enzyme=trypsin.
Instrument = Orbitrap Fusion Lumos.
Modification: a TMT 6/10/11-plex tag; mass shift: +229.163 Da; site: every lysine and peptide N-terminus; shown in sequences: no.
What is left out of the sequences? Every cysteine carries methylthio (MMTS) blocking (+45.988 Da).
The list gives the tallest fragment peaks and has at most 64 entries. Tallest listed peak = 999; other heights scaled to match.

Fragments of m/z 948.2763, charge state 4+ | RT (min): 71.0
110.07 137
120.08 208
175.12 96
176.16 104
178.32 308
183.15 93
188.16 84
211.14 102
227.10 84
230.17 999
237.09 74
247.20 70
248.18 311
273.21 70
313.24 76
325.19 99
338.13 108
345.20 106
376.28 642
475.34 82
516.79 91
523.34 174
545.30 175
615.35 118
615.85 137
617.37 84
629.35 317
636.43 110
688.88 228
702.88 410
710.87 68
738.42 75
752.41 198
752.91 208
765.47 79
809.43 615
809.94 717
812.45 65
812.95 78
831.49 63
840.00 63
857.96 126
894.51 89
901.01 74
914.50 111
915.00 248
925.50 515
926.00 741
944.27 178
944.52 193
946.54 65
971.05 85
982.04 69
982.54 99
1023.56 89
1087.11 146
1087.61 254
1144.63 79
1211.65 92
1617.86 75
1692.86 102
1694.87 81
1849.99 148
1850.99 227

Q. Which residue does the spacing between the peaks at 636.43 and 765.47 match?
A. The peaks are 129.04 apart, matching glutamate (E) with residue mass 129.04.

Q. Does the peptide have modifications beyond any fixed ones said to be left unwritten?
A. No modifications to list.

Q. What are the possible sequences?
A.
- DSENKGPAFVNPLIPENKEEEELFK (0.99)

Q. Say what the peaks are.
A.
immonium F: 120.08
whole tag: 230.17
int NPL: 325.19
b1: 345.20
y1: 376.28
b5^2: 516.79
y2: 523.34
b6^2: 545.30
b8^2: 629.35
y3: 636.43
b9^2: 702.88
b10^2: 752.41
b10^2 iso1: 752.91
y4: 765.47
b11^2: 809.43
b11^2 iso1: 809.94
y9^2: 812.45
y9^2 iso1: 812.95
b12^2: 857.96
y5: 894.51
b13^2: 914.50
y11^2: 925.50
y11^2 iso1: 926.00
b14^2: 971.05
y12^2: 982.04
y12^2 iso1: 982.54
y6: 1023.56
y14^2: 1087.11
y14^2 iso1: 1087.61
b11: 1617.86
y11: 1849.99
y11 iso1: 1850.99